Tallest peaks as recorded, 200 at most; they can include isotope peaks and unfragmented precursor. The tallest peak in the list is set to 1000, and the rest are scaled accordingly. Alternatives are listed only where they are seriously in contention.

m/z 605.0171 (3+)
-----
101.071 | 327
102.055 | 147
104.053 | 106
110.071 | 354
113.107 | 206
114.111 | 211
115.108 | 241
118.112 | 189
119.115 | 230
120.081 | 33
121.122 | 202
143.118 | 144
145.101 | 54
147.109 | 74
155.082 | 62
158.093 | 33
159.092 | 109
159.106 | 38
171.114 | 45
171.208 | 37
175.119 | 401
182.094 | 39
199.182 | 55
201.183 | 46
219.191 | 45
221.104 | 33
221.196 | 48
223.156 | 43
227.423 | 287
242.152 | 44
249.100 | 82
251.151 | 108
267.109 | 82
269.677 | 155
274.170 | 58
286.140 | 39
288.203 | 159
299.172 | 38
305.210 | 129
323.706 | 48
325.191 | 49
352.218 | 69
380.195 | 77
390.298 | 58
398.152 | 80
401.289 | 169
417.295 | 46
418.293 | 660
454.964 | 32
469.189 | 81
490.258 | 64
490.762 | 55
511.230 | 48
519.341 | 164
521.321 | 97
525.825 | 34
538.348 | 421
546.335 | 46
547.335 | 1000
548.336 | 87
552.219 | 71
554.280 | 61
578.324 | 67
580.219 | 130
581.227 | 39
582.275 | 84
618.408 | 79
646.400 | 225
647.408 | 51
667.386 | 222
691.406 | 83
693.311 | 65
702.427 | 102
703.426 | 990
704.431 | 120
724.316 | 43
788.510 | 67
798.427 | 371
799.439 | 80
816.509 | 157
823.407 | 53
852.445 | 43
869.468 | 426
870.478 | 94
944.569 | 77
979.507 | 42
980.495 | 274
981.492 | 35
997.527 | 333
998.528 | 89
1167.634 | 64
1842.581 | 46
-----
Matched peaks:
ion	m/z
imm Q	101.07
imm E	102.06
imm M	104.05
imm H	110.07
tag reporter	113.11
tag reporter	114.11
tag reporter	115.11
tag reporter	118.11
tag reporter	119.12
tag reporter	121.12
internal-GI-CO	143.12
y1-NH3	158.09
internal-GI	171.11
y1	175.12
internal-HL-CO	223.16
internal-IQ	242.15
internal-EH-H2O	249.10
internal-HL	251.15
internal-EH	267.11
y4^2+	269.68
internal-EVG	286.14
y2	288.20
internal-GIQ	299.17
cleaved tag	305.21
y5-H2O^2+	325.19
internal-EHL	380.20
a1	390.30
internal-MEH	398.15
y3	401.29
b1	418.29
internal-AMEH	469.19
y8-H2O^2+	490.26
y8-H2O^2+ M+1	490.76
internal-MEHL	511.23
a2	519.34
y4-NH3	521.32
y4	538.35
b2	547.34
b2 M+1	548.34
a3	618.41
b3	646.40
b3 M+1	647.41
y5	667.39
b4	703.43
b4 M+1	704.43
y6	798.43
b5	816.51
y7-NH3	852.45
y7	869.47
y7 M+1	870.48
b6	944.57
y8-H2O	979.51
y8-NH3	980.50
y8-NH3 M+1	981.49
y8	997.53
y8 M+1	998.53
y10	1167.63
Candidate: (itraq8)-LEVGIQAMEHLIR
ID confidence: confident
Formula: C73[13C]7H137N22[15N]O22S
Precursor mass error: +3.3 ppm
Bond coverage: 12 of 12
Measured neutral mass: 1812.029 Da
Order not fixed by the main ion series: none

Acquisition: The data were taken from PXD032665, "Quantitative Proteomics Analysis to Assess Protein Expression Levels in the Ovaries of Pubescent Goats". The sample was prepared from Capra hircus. The sample: strain: Anhui white goat; material: ovary; itraq mix: prepubertal and pubertal ovaries. Digestion of the proteins employed trypsin. Run on Q Exactive HF.